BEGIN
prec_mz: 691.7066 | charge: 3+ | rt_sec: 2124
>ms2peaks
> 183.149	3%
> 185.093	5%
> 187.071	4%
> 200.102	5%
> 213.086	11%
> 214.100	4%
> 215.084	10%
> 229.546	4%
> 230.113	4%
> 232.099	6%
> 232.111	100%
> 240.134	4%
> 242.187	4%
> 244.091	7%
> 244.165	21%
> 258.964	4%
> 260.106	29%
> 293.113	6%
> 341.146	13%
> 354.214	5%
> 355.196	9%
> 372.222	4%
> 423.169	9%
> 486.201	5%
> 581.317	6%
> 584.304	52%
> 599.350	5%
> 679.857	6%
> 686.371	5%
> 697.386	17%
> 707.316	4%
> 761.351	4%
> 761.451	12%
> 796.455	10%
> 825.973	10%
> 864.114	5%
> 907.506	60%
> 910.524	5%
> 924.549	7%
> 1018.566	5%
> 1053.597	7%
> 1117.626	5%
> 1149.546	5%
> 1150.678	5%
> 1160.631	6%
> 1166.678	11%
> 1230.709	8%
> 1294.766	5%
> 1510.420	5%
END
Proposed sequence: C[Carbamidomethyl]VYENLKLEKVIPDQPK
How sure: 99%
Next best: none
Theoretical neutral mass: 2072.0976 Da
Mass error: +0.2 ppm
Explained intensity: 77%
Neutral mass: 2072.098 Da
Order not shown by the fragments: C1-V2, N5-L6, P13-D14, P16-K17
Matched peaks:
185.09,PD-CO internal
213.09,PD internal
232.11,a2
242.19,LK internal
244.09,EN internal
244.17,y2
260.11,b2
293.11,YE internal
341.15,PDQ internal
354.21,y3-H2O
355.20,y3-NH3
372.22,y3
423.17,b3
584.30,y5
679.86,b11-H2O++
697.39,y6
761.45,y13++
796.46,y7
825.97,y14++
907.51,y15++
924.55,y8
1053.60,y9
1166.68,y10
1294.77,y11

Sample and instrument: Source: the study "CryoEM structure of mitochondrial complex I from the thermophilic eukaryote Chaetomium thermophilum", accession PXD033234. organism=Thermochaetoides thermophila. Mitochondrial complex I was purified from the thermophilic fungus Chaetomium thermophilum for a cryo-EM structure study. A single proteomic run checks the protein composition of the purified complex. Sample details: material: purified mitochondrial complex I. Enzyme used for proteolysis: trypsin. The spectra come from Orbitrap Fusion Lumos, and fragmentation was by HCD.